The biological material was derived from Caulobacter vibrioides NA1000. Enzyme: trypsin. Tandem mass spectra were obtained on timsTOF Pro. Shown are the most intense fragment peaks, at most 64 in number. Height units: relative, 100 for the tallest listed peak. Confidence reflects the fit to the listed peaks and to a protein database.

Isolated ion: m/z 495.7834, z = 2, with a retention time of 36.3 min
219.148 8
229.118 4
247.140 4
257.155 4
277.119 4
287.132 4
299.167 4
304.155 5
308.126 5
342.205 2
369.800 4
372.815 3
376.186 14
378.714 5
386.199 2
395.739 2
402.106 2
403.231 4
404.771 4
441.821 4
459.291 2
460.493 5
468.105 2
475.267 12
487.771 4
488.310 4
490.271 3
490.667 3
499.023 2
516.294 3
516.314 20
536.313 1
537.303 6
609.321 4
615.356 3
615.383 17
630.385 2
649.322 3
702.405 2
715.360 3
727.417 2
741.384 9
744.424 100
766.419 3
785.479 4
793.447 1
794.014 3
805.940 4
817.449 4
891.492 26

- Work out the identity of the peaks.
  y3 +VER	403.231
y4 +L	516.314
y5 +V	615.383
y6 +E	744.424
y7 +F	891.492
b2 +VF	247.140
b3 +E	376.186
y2-NH3	287.132
y3-NH3	386.199
a2	219.148
internal EV	229.118
internal FE	277.119
internal EVL	342.205

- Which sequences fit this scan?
  VFEVLVER - firm